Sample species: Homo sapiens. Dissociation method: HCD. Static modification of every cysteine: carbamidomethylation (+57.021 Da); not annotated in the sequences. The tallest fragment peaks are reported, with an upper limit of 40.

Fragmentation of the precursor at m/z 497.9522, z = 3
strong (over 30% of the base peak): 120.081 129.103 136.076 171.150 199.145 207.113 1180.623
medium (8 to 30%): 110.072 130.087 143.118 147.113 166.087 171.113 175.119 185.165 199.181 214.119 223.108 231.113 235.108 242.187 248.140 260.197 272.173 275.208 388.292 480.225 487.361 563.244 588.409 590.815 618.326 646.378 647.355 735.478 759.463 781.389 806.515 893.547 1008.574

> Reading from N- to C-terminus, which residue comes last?
Lysine [K].

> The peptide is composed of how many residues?
The peptide is 14 residues long.

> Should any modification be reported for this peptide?
No modification to report.

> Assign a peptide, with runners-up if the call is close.
VVIGDDSAFTVLKK
Assignment confidence: firm, 99%
Not ruled out: none

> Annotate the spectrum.
imm F (120.081), y1-H2O+ (129.103), y1-NH3+ (130.087), int IG-CO (143.118), y1+ (147.113), int IG (171.113), a2+ (171.150), b2+ (199.145), int LK (242.187), y2+ (275.208), y3+ (388.292), y4+ (487.361), y5+ (588.409), y11++ (590.815), y12++ (647.355), y6+ (735.478), y7+ (806.515), y8+ (893.547), y9+ (1008.574), y11+ (1180.623)

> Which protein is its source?
Triokinase/FMN cyclase (TKFC, Q3LXA3), residues 135 to 148.

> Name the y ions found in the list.
y1, y2, y3, y4, y5, y6, y7, y8, y9, y11 and y12.